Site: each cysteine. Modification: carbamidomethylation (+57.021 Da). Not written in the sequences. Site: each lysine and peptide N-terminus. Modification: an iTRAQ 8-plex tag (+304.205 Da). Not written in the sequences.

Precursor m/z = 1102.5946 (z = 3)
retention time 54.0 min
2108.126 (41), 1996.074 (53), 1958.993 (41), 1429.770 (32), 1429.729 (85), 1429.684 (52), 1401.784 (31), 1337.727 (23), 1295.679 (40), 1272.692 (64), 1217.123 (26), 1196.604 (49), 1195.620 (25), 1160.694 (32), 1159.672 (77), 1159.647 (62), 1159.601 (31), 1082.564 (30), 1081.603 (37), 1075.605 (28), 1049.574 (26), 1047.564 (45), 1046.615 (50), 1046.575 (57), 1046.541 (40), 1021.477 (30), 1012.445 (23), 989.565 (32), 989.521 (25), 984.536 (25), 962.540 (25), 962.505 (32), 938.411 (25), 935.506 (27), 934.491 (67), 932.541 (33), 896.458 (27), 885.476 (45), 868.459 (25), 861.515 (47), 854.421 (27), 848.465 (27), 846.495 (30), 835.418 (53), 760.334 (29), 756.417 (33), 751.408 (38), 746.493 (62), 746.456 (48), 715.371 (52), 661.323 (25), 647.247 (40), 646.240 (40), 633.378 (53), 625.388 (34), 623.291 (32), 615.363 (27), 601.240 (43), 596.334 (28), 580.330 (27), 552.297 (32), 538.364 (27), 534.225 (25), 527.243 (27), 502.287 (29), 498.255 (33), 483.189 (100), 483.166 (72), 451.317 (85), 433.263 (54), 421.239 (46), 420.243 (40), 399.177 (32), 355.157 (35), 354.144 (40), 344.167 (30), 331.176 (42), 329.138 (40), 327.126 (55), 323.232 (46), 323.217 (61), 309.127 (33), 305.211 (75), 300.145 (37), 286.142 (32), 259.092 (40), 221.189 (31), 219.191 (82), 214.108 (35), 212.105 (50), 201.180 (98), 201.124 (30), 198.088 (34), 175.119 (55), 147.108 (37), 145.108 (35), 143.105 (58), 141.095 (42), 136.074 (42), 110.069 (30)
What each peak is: y1 = 451.317, y3 = 625.388, y4 = 756.417, y5 = 885.476, y6 = 984.536, y11 = 1429.729, y11++ = 715.371, b1 = 433.263, b3 = 633.378, b5 = 861.515, b6 = 932.541, b7 = 989.565, b8 = 1046.575, b9 = 1159.672, b11 = 1401.784, b2-H2O = 502.287, tag ion = 305.211
Plausible peptides:
1. QSLIN[+0.9840]AGGIIEQSFLPGGFSVEMSSK 0.98
Precursor error: +4.4 ppm
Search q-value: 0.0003
Neutral mass: 3304.762 Da

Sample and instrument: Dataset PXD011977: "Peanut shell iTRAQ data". Derived from Arachis hypogaea. Conditions of this sample: run type: fraction series; material: shell; extract: high-pH reversed-phase peptide fraction; itraq channels: mixed treatment conditions. Cleaved with trypsin. Instrument: TripleTOF 5600.